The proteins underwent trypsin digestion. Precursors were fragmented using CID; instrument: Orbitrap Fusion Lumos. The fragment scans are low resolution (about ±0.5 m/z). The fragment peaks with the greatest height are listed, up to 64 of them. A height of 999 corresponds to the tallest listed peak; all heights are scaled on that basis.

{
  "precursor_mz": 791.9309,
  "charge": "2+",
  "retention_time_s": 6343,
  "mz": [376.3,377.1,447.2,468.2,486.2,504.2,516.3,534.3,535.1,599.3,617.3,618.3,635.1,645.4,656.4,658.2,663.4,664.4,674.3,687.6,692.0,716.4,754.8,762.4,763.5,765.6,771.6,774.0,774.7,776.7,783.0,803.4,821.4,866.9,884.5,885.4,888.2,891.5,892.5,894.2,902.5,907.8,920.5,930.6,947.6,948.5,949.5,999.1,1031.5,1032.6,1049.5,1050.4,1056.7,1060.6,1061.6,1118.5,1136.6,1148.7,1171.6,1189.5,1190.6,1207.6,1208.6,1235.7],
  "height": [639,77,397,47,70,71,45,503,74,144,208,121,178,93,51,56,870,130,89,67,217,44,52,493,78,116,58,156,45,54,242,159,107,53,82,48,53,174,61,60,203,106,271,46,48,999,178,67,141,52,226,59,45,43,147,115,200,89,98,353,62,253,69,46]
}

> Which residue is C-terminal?
Lysine [K].

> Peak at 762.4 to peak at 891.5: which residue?
Difference 129.1, in line with glutamate (E) (residue mass 129.0).

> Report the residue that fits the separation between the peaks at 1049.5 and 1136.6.
They sit 87.1 apart, and that matches serine (S) (residue mass 87.0).

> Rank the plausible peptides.
SLFSSIGEVESAK(+229.16)
Estimated confidence: very strong, 99%

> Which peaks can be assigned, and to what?
948.5 → y7
663.4 → y4
376.3 → y1
534.3 → y3
762.4 → y5
447.2 → y2
1189.5 → b12-18
920.5 → b9
1207.6 → b12
783.0 → parent-18^2
1049.5 → b10
692.0 → y11^2
617.3 → b6-18
902.5 → b9-18
1136.6 → b11
949.5 → y7 iso1
891.5 → y6
803.4 → b8-18
1061.6 → y8
1031.5 → b10-18
664.4 → y4 iso1
1118.5 → b11-18
821.4 → b8
645.4 → y4-18
1148.7 → y9
674.3 → b7-18
763.5 → y5 iso1
377.1 → y1 iso1
535.1 → y3 iso1
504.2 → b5-18
1208.6 → b12 iso1
1050.4 → b10 iso1
1032.6 → b10-18 iso1
930.6 → y7-18
1235.7 → y10
516.3 → y3-18

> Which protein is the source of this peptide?
ELAV-like protein 1 (ELAVL1, Q15717), residues 38 to 50.